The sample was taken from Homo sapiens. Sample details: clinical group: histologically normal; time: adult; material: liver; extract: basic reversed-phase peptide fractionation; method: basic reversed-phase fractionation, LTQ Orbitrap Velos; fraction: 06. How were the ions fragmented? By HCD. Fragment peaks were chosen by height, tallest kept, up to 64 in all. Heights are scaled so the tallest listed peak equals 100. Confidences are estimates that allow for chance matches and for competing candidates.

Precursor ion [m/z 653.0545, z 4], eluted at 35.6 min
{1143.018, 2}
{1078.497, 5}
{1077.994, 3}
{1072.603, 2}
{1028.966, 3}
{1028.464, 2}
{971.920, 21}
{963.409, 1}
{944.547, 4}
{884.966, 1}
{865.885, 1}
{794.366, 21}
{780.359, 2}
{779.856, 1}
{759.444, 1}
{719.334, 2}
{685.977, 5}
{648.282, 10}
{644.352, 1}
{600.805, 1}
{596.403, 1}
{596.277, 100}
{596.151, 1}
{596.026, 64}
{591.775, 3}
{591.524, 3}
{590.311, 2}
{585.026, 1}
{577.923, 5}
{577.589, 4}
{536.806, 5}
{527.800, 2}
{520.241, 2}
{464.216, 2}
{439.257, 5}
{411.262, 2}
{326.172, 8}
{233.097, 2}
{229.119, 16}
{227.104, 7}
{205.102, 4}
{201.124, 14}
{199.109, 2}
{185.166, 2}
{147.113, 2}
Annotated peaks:
147.113 → y1
201.124 → a2
229.119 → b2
326.172 → b3
439.257 → internal PEVI
464.216 → y7(2+)
520.241 → y12(3+)
577.589 → y14(3+)
577.923 → y14(3+) M+1
596.026 → y20(4+)
596.277 → y20(4+) M+1
648.282 → y16(3+)
685.977 → y17(3+)
779.856 → y12(2+)
780.359 → y12(2+) M+1
794.366 → y20(3+)
865.885 → y14(2+)
963.409 → y16-NH3(2+)
971.920 → y16(2+)
1028.464 → y17(2+)
1028.966 → y17(2+) M+1
1077.994 → y18(2+)
1078.497 → y18(2+) M+1
Proposed sequence: VEPEVIPDGDHDLEHC[Carbamidomethyl]QYVTEK 90%
Modified residues: carbamidomethylation on C16; Elemental formula: C112H169N29O41S; Error: +5.3 ppm; Intensity explained: 85%; Neutral mass: 2608.189 Da; Order not fixed by the main ion series: V1-E2, P7-D8, G9-D10, H11-H15, C16-E21